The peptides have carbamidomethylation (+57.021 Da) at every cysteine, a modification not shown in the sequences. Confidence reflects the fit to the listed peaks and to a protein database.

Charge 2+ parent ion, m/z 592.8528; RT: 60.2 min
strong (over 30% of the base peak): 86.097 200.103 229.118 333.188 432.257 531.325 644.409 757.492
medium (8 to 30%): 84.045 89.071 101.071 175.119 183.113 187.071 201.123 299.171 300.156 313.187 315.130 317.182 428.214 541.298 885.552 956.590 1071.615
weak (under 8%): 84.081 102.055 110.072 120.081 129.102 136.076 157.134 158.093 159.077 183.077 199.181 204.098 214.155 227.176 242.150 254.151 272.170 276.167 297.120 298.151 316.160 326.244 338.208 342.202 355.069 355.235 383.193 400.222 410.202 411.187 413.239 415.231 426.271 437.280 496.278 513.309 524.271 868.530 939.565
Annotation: 175.119 is y1 +R, 276.167 is y2 +T, 333.188 is y3 +G, 432.257 is y4 +V, 531.325 is y5 +V, 644.409 is y6 +I, 757.492 is y7 +L, 885.552 is y8 +Q, 956.590 is y9 +A, 1071.615 is y10 +D, 229.118 is b2 +LD, 300.156 is b3 +A, 428.214 is b4 +Q, 541.298 is b5 +L, 158.093 is y1-NH3, 316.160 is y3-NH3, 415.231 is y4-NH3, 868.530 is y8-NH3, 939.565 is y9-NH3, 410.202 is b4-H2O, 411.187 is b4-NH3, 524.271 is b5-NH3, 201.123 is a2, 400.222 is a4, 159.077 is GT internal, 187.071 is DA internal, 199.181 is LI-CO internal, 200.103 is AQ internal, 214.155 is QL-CO internal, 227.176 is LI internal, 242.150 is QL internal, 313.187 is AQL internal, 315.130 is DAQ internal, 326.244 is LIV internal, 355.235 is QLI internal, 426.271 is AQLI internal, 84.045 is imm. Q-NH3, 86.097 is imm. L/I, 101.071 is imm. Q
Proposed peptide: LDAQLIVVGTR
Certainty: 0.99
Modifications: none
Calculated monoisotopic mass: 1183.6925 Da
Cleavages seen: 10 of 10
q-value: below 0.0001
Neutral mass: 1183.691 Da

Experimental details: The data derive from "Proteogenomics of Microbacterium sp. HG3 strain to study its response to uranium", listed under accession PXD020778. The sample was prepared from Microbacterium sp. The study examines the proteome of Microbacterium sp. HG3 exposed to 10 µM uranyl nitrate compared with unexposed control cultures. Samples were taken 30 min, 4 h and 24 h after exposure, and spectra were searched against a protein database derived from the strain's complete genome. Sample conditions: strain: HG3. Digested with trypsin. Mass spectrometer used: Q Exactive HF.